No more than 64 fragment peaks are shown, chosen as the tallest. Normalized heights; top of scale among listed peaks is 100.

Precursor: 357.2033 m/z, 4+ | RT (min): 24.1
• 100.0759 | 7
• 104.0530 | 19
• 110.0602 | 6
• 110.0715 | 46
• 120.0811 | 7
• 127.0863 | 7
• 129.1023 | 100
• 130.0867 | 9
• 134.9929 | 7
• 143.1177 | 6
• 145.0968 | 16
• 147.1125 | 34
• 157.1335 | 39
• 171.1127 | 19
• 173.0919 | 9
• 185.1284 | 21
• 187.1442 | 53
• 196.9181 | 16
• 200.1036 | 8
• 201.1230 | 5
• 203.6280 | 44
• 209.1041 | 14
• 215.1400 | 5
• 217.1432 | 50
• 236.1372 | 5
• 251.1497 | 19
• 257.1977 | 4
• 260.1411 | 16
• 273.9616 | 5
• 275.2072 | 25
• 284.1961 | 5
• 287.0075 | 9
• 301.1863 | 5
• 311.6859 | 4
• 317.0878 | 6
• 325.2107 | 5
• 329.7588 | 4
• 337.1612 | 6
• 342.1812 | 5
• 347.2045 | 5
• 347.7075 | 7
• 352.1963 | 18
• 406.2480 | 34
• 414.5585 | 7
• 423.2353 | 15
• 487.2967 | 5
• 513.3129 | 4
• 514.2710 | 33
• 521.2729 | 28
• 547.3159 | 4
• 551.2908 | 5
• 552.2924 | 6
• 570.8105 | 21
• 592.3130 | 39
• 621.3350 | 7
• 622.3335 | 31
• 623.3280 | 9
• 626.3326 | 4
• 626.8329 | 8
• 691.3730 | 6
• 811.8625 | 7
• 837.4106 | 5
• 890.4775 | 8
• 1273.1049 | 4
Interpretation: IATLHAQVADMKK
Match confidence: very high, 99%
Theoretical neutral mass: 1424.7810 Da | Intensity explained: 74% | Protein: Myosin-9 (MYH9, P35579) | Protein's organism: Homo sapiens | Precursor neutral mass: 1424.784 Da
Assignments: 129.1023 [y1-H2O] | 187.1442 [internal-TL-CO] | 110.0715 [immonium H] | 203.6280 [y3++] | 592.3130 [y5] | 157.1335 [a2] | 406.2480 [y3] | 147.1125 [y1] | 514.2710 [y9++] | 521.2729 [y4] | 275.2072 [y2] | 185.1284 [b2] | 570.8105 [y10++] | 104.0530 [immonium M] | 171.1127 [internal-VA] | 251.1497 [internal-LH] | 352.1963 [internal-TLH] | 260.1411 [internal-MK] | 145.0968 [internal-AT-CO] | 423.2353 [internal-ATLH] | 209.1041 [internal-HA] | 130.0867 [y1-NH3] | 173.0919 [internal-AT] | 200.1036 [internal-AQ] | 890.4775 [y8] | 621.3350 [y11++] | 414.5585 [y11+++] | 143.1177 [internal-VA-CO] | 691.3730 [y6] | 337.1612 [internal-HAQ] | 215.1400 [internal-TL] | 257.1977 [y2-H2O]

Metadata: Species sampled: Homo sapiens. The sample: strain: HUVEC; material: endothelial cell lysate immunoprecipitate; genotype: p130Cas 15F mutant overexpression; treatment: untreated; time: 0 min; extract: p130Cas IP; method: nanoLC-MS/MS Q Exactive, label-free DDA. Fragmentation type: HCD.